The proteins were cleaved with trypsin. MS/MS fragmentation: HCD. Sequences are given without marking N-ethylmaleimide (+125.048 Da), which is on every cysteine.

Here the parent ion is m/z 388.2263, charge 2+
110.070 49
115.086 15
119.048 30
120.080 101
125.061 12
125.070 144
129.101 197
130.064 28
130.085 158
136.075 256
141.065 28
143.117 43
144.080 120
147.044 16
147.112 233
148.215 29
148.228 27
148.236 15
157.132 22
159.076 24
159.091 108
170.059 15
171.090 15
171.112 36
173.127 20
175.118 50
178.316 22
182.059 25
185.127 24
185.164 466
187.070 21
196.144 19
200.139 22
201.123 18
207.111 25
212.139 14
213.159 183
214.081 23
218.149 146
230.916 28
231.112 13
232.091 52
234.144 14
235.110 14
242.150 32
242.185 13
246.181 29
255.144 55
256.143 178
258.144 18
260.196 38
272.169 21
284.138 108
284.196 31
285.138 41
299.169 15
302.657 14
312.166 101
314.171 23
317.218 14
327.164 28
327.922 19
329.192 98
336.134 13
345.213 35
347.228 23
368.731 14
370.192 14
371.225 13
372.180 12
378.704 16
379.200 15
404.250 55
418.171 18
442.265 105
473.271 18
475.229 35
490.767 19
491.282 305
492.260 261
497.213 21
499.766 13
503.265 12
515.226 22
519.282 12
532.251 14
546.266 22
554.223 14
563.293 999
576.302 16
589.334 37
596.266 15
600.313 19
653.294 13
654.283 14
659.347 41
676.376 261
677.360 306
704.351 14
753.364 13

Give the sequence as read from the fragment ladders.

For precursor m/z 388.2263 and charge 2+: neutral mass 774.438 Da.

From the C-terminus, the y series, with water plus one proton (19.018) as its origin:
y1 175.118: +156.100 = R
y2 272.169: +97.051 = P
y3 329.192: +57.023 = G
y4 492.260: +163.068 = Y
y5 563.293: +71.033 = A
y6 676.376: +113.083 = L/I
Intact peptide (MH+) less the final y ion: 99.07 = V

b series read N-terminus first; origin at a proton (1.007):
b2 213.159: +212.152 = tentatively L/I + V, order unknown
b3 284.196: +71.037 = A

Peptide match VLAYGPR; calc. mass 774.439 Da. The masses do not tell L from I, so that choice is not read from the ladders.

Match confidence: 99%
Peaks accounted for:
- y(1), 175.118
- y(2), 272.169
- y(3), 329.192
- y(4), 492.260
- y(5), 563.293
- y(6), 676.376
- b(2), 213.159
- b(3), 284.196
- y(2)-NH3, 255.144
- y(3)-NH3, 312.166
- y(4)-NH3, 475.229
- y(5)-NH3, 546.266
- y(6)-NH3, 659.347
- a(2), 185.164
- int. LA-CO, 157.132
- int. LA, 185.127
- Y immonium, 136.075